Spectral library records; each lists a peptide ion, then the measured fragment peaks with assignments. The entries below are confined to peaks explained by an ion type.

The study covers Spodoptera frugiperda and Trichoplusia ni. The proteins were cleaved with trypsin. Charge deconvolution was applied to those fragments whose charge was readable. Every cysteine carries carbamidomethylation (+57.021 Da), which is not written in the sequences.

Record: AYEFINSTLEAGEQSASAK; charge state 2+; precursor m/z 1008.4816
1392.661   100 [y14], 364.151   78 [b3], 848.413   64 [y9], 235.108   64 [b2]
207.113   59 [a2], 977.456   57 [y10], 777.374   54 [y8], 1278.615   50 [y13]
1090.535   45 [y11], 1191.582   40 [y12], 511.218   32 [b4], 463.250   26 [y5]
591.309   22 [y6], 1375.644   21 [y14-NH3], 136.076   20 [Y immonium], 277.120   16 [int EF]
1505.747   15 [y15], 305.181   14 [y3], 1260.616   12 [y13-H2O], 293.113   11 [int YE]
483.223   10 [a4], 440.180   10 [int YEF], 1374.657   10 [y14-H2O], 959.444   10 [y10-H2O]
376.221   9 [y4], 233.166   9 [int FI-CO], 249.123   9 [int EF-CO], 261.160   8 [int FI]
574.285   7 [y6-NH3], 1652.816   7 [y16], 375.203   6 [int FIN], 390.203   6 [int EFI]
720.351   6 [y7], 1173.570   5 [y12-H2O], 228.134   5 [int IN], 315.130   5 [int GEQ]
372.192   5 [int EFI-H2O], 147.113   3 [y1], 1488.708   3 [y15-NH3], 120.081   3 [F immonium]
624.308   3 [b5], 202.082   3 [int NS], 218.150   3 [y2]
Confidence in the match: 0.99

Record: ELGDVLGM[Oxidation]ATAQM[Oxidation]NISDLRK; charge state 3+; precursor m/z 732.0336
1503.763   100 [y14-CH4SO], 215.139   71 [a2], 1567.770   65 [y14], 397.174   54 [b4-H2O]
416.298   39 [y3], 840.931   34 [y15(2+)], 618.357   34 [y5], 976.478   25 [y18(2+)]
992.523   20 [y8], 682.359   18 [y12(2+)], 225.124   16 [b2-H2O], 1120.575   15 [y9]
939.467   15 [y17-NH3(2+)], 147.113   14 [y1], 596.305   13 [y10(2+)], 845.493   13 [y7]
243.134   12 [b2], 928.523   12 [y8-CH4SO], 129.102   7 [y1-H2O]
Confidence in the match: 0.99

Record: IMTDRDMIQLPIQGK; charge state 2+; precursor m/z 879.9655
1758.921   100 [precursor], 1217.600   80 [b10], 1189.609   62 [a10], 1104.517   48 [b9]
542.333   38 [y5], 1399.747   31 [a12], 315.167   23 [y3-NH3], 976.471   17 [b8]
332.194   17 [y3], 1427.755   15 [b12], 204.134   13 [y2], 314.184   13 [y3-H2O]
339.203   12 [int QLP], 183.149   9 [int LP-CO], 1555.812   8 [b13], 211.145   5 [int LP]
552.768   5 [b9(2+)], 863.381   4 [b7], 129.102   4 [y1-H2O], 871.461   3 [precursor-NH3(2+)]
525.312   3 [y5-NH3], 147.113   3 [y1], 732.331   3 [b6], 217.138   3 [a2]
187.109   2 [y2-NH3]
Confidence in the match: 0.99

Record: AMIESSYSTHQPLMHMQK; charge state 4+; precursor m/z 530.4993
464.226   100 [int THQP], 1674.772   78 [y14], 175.090   44 [a2], 884.450   32 [y7]
1337.644   25 [y11], 1785.795   24 [y15-H2O], 203.085   23 [b2], 1500.708   22 [y12]
1587.733   19 [y13], 136.076   18 [Y immonium], 1657.747   16 [y14-NH3], 674.309   12 [y5]
406.211   11 [y3], 1149.571   10 [y9], 543.268   10 [y4], 995.484   9 [y8-NH3]
738.344   9 [int PLMHMQ], 1250.612   8 [y10], 1320.618   7 [y11-NH3], 258.145   6 [y2-NH3]
147.113   6 [y1]
Confidence in the match: 0.99